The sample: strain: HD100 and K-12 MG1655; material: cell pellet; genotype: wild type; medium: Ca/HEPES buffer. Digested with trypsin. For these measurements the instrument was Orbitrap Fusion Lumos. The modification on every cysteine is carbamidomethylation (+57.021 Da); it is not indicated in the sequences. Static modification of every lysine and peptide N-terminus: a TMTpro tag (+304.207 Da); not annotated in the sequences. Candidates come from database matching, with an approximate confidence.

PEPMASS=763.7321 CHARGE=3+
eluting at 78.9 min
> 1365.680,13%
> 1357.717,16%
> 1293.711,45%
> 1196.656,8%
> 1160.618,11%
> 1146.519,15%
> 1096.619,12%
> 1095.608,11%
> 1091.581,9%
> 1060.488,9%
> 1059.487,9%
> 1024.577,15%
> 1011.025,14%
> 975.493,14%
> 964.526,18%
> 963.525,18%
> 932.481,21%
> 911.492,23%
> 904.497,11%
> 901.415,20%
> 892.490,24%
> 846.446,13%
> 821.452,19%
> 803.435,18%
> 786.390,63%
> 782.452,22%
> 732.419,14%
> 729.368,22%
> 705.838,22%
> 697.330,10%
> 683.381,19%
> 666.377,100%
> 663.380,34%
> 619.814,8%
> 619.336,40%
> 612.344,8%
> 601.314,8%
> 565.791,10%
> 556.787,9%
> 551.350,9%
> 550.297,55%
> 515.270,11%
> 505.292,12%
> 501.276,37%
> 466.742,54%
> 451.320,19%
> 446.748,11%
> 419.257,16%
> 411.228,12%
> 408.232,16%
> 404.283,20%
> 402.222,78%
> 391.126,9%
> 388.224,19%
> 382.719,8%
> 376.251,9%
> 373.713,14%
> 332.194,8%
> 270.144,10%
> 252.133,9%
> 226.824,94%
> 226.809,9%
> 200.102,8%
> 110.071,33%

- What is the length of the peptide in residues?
  The peptide has 18 residues.

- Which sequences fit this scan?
  1. VFDHEPTALEVAM(+15.99)SIGPR (0.99)

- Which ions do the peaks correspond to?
  846.446 [y8]; 975.493 [y9]; 1357.717 [y13]; 404.283 [b1]; 551.350 [b2]; 666.377 [b3]; 803.435 [b4]; 402.222 [b4++]; 932.481 [b5]; 466.742 [b5++]; 515.270 [b6++]; 565.791 [b7++]; 601.314 [b8++]; 612.344 [y6-CH4SO]; 683.381 [y7-CH4SO]; 729.368 [y7-H2O]; 782.452 [y8-CH4SO]; 911.492 [y9-CH4SO]; 1024.577 [y10-CH4SO]; 1095.608 [y11-CH4SO]; 1196.656 [y12-CH4SO]; 1293.711 [y13-CH4SO]; 556.787 [b7-H2O++]; 252.133 [int. PTA-H2O]; 270.144 [int. PTA]; 110.071 [immonium H]; 1096.619 [y11-CH4SO M+1]
Probably mixed in: NMITGAAQM(+15.99)DGAILVVSSADGPMPQTR [z=4] - 501.276 [y4]; 550.297 [b2]; 663.380 [b3]; 786.390 [y7]; 821.452 [b5]; 892.490 [b6]; 901.415 [y8]; 963.525 [b7]; 1059.487 [y10]; 1091.581 [b8]; 1146.519 [y11]